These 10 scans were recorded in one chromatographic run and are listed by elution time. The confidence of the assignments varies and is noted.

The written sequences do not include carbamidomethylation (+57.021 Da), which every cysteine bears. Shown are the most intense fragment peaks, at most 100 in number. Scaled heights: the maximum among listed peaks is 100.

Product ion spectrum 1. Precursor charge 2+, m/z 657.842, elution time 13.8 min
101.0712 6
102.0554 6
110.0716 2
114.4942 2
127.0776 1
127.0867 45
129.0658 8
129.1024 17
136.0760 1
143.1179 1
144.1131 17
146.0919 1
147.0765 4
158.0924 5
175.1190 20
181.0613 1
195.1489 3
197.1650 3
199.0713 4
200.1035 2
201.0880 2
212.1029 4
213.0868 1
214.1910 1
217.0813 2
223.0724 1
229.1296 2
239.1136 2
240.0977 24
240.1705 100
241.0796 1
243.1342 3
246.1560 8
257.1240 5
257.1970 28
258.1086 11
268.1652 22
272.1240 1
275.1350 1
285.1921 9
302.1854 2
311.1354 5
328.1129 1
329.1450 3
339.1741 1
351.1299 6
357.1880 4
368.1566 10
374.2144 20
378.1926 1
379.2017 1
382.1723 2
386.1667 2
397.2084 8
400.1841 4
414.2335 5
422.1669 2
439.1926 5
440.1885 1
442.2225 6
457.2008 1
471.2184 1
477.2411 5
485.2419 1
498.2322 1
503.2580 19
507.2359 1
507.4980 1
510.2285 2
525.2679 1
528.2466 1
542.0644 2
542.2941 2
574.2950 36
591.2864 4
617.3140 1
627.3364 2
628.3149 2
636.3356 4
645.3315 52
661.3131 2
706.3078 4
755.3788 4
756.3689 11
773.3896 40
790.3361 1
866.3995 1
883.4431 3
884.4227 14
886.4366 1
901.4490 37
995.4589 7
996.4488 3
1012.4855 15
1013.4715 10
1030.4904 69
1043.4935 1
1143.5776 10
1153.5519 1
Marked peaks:
101.07 immonium Q
102.06 immonium E
144.11 a1
158.09 y1-NH3
175.12 y1
200.10 QA internal
201.09 AE internal
229.13 y2-NH3
240.10 EQ-H2O internal
243.13 IE internal
246.16 y2
257.12 QQ internal
257.20 a2
258.11 EQ internal
268.17 b2-NH3
272.12 AAE internal
285.19 b2
311.14 AEQ-H2O internal
329.15 AEQ internal
357.19 y3-NH3
368.16 EQQ-H2O internal
374.21 y3
378.19 y7-H2O++
386.17 EQQ internal
397.21 b3-NH3
400.18 QAAE internal
414.23 b3
442.22 y8-H2O++
457.20 EQQA internal
485.24 y4-H2O
503.26 y4
507.24 y9-NH3++
525.27 b4-NH3
542.29 b4
574.30 y5
645.33 y6
755.38 y7-H2O
756.37 y7-NH3
773.39 y7
883.44 y8-H2O
884.42 y8-NH3
901.45 y8
1012.49 y9-H2O
1013.47 y9-NH3
1030.49 y9
1143.58 y10
Candidate: K(carb)IEQQAAEQAR
Confidence: 90%

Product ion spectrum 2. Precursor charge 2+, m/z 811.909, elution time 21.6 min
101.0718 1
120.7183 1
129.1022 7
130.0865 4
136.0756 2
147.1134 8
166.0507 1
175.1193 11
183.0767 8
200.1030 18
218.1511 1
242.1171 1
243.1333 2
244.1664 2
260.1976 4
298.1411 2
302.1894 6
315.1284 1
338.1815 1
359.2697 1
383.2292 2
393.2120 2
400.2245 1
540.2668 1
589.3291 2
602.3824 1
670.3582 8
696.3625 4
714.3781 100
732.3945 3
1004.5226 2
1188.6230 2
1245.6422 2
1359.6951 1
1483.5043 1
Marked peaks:
101.07 immonium Q
129.10 y1-H2O
130.09 y1-NH3
147.11 y1
183.08 b2-NH3
200.10 b2
260.20 y2
359.27 y3
602.38 y5
1004.52 y9
1245.64 y12-CH4SO
Candidate: AQLGTM(ox)TGDEKDVLK selected as M+1
Confidence: 90%

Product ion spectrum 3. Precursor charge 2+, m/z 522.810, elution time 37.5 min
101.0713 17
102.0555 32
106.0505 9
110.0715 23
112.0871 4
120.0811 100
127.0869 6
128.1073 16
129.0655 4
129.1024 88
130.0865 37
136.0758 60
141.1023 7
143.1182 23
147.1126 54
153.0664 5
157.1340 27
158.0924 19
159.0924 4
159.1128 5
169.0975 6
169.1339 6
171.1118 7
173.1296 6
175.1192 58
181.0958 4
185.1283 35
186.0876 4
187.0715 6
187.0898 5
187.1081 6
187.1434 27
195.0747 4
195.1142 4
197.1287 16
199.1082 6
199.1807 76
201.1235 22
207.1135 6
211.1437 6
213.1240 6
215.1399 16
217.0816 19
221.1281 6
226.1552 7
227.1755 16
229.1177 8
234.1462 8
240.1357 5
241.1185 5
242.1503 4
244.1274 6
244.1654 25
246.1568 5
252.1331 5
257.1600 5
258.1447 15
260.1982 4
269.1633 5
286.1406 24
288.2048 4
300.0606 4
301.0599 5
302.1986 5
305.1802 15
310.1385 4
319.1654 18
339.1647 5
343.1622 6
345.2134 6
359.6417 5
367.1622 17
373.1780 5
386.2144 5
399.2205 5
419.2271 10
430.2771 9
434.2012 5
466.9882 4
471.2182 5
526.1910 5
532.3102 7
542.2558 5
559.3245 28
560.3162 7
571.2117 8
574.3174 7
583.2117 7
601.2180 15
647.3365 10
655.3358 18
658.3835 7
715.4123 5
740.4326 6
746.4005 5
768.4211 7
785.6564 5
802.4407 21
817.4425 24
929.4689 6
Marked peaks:
129.10 y1-H2O
130.09 y1-NH3
147.11 y1
199.18 a2
227.18 b2
234.15 y2
258.14 y5-NH3++
305.18 y3
419.23 y4
532.31 y5
647.34 y6
746.40 y7
817.44 y8
Candidate: IIAVDINASK selected as M+1
Confidence: 99%

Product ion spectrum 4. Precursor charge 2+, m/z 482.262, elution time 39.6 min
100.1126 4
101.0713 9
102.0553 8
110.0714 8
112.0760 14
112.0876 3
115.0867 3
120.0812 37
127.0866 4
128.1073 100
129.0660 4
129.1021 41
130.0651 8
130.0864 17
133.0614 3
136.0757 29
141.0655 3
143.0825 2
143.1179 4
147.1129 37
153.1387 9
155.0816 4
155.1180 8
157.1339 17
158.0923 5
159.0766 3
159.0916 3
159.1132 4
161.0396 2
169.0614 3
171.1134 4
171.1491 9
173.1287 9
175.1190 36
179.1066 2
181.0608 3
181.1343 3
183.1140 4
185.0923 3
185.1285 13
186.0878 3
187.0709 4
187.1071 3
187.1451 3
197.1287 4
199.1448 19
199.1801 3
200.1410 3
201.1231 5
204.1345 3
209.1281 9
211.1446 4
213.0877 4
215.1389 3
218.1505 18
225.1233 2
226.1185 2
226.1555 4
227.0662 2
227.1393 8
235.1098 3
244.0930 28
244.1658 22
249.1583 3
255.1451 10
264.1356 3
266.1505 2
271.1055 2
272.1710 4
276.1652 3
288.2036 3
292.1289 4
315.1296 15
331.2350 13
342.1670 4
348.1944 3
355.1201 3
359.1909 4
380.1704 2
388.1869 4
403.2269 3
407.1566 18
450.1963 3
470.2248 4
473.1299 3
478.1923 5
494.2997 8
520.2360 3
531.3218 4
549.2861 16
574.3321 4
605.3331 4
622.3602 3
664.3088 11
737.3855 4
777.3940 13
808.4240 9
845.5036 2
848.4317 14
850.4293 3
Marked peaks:
101.07 immonium Q
128.11 a1
129.10 y1-H2O
130.09 y1-NH3
136.08 immonium Y
147.11 y1
199.14 a2
200.14 y2-H2O
201.12 y2-NH3
209.13 b2-H2O
218.15 y2
227.14 b2
315.13 ADQ internal
331.24 y3
342.17 b3
348.19 YLA internal
407.16 DQY internal
470.22 b4
478.19 ADQY internal
494.30 y4
605.33 y5-NH3
622.36 y5
737.39 y6
808.42 y7
Candidate: (ac)-IADQYLAK
Confidence: 90%

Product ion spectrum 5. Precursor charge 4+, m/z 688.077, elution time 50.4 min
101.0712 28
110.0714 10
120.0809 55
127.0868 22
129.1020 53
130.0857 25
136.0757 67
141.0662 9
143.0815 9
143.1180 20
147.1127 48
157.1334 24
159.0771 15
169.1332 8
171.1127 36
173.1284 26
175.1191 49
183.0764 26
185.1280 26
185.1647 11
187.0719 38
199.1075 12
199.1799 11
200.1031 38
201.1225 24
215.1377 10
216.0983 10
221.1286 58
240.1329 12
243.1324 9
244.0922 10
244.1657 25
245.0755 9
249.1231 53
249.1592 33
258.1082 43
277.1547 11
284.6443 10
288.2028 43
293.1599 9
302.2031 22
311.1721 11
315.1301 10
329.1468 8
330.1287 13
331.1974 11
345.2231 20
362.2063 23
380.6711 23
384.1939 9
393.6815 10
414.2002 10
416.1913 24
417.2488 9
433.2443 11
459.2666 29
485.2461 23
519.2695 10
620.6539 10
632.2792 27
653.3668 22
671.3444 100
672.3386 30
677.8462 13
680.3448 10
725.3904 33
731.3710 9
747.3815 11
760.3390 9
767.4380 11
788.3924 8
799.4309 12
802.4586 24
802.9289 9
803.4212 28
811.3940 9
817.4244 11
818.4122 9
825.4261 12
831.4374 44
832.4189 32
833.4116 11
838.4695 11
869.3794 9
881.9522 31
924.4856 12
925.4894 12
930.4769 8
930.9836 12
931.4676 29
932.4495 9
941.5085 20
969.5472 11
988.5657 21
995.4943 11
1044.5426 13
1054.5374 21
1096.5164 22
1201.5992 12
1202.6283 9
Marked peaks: no ion series assigned
Candidate: unassigned

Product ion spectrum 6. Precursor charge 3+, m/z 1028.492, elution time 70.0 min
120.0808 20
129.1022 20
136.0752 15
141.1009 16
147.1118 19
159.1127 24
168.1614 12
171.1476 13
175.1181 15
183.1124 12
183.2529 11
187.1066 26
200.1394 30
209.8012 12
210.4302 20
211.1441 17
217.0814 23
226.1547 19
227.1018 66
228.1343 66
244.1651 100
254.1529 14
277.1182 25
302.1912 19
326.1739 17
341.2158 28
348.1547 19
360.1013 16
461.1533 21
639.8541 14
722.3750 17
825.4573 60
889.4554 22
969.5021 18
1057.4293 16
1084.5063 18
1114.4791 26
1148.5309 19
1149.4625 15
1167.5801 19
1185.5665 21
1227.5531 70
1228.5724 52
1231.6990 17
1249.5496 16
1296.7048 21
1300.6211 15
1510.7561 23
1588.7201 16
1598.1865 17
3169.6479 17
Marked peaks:
120.08 immonium F
175.12 y1
277.12 b2
348.15 b3
825.46 y8-CH4SO
889.46 y8
1114.48 b10
1148.53 y11
1227.55 b11
1510.76 y15-CH4SO
Candidate: FEAVETENHGIPLAPEVTDGSPASM(ox)IAQR selected as M+1
Confidence: 90%

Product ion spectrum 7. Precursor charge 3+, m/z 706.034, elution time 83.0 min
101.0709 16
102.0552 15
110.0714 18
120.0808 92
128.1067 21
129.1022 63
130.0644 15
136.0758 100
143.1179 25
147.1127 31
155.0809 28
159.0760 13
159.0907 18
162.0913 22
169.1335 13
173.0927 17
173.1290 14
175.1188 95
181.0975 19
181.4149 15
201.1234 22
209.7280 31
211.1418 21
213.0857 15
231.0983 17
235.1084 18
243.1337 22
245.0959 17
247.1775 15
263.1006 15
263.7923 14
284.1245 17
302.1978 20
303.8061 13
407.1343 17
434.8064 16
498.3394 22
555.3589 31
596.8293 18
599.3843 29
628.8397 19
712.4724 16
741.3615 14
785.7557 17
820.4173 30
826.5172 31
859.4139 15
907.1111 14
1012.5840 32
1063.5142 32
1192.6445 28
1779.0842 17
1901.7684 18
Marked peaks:
102.06 immonium E
155.08 b2-H2O
173.09 b2
175.12 y1
284.12 b3-H2O
498.34 y4
599.38 y5
628.84 y11++
712.47 y6
826.52 y7
1012.58 y9
Candidate: ATEEGSGILPM(ox)GENLTPLIR selected as M+2
Confidence: 90%

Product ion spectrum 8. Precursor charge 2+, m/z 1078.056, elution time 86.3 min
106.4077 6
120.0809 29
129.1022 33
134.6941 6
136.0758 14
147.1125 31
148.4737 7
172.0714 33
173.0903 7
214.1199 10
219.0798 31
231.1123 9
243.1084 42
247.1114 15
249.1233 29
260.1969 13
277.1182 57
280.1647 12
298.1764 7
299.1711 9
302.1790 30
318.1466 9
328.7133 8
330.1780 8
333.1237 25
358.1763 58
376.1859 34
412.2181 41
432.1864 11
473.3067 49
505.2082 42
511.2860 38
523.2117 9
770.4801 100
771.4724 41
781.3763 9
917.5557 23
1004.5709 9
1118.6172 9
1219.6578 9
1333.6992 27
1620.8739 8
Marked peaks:
120.08 immonium F
129.10 y1-H2O
147.11 y1
214.12 VN internal
219.08 M(ox)A internal
247.11 VM(ox) internal
249.12 a2
260.20 y2
277.12 b2
280.16 PTV-H2O internal
298.18 PTV internal
299.17 ANL internal
318.15 VM(ox)A internal
333.12 M(ox)AN internal
358.18 b3-H2O
376.19 b3
412.22 PTVN internal
473.31 y4
505.21 b4-H2O
511.29 PTVNV internal
523.21 b4
770.48 y7
917.56 y8
1004.57 y9
1118.62 y10
1219.66 y11
1333.70 y12
Candidate: EFVM(ox)ANLNTNSFPTVNVIK selected as M+1
Confidence: 95%

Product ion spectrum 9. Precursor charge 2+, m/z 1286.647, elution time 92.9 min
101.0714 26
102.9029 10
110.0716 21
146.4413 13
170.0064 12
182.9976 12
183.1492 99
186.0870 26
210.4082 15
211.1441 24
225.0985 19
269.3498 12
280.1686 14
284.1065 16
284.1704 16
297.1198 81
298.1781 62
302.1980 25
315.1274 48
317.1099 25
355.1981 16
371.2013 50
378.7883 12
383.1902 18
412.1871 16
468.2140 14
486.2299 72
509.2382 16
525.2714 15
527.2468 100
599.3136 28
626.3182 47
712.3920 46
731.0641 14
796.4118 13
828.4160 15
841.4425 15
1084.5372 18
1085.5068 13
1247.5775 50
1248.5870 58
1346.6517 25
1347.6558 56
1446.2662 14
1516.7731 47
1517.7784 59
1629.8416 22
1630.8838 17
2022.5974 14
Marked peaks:
101.07 immonium Q
110.07 immonium H
284.17 y2
297.12 b3-H2O
315.13 b3
317.11 SGGD internal
355.20 PISG internal
371.20 y3
412.19 b4
468.21 y4-H2O
486.23 y4
525.27 b5
527.25 PISGGD internal
599.31 y5
712.39 y6
841.44 y7
1084.54 y9
1247.58 y10
1248.59 y10 iso1
1346.65 y11
1347.66 y11 iso1
1516.77 y13
1517.78 y13 iso1
1629.84 y14
Candidate: EGQPISGGDVIGIVYENELIDSHK selected as M+3
Confidence: 99%

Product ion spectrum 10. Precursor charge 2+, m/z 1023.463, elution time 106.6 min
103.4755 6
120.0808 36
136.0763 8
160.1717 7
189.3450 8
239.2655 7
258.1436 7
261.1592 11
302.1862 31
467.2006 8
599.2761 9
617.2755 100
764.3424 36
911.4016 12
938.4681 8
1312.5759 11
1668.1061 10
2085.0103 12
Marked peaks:
120.08 immonium F
258.14 y2-H2O
261.16 LF internal
599.28 y5-H2O
617.28 y5
764.34 y6
911.40 y7
Candidate: ADDDTNQLFIFFPEDEK selected as M+2
Confidence: 55%

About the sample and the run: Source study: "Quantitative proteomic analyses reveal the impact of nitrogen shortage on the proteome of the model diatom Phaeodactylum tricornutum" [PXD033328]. In terms of species, the sample is from Phaeodactylum tricornutum. 20 µg protein stacked in NuPAGE gel, in-gel trypsin digestion, tip-based strong cation exchange into 4 fractions, C18 desalting; nanoLC (Reprosil C18, 140 min gradient) on Q Exactive HF, data-dependent MS/MS. Experimental condition: strain: Pt1 CCMP2561; material: cells; time: 7 days. Proteins were cut into peptides with trypsin. Measured on Q Exactive HF (HCD).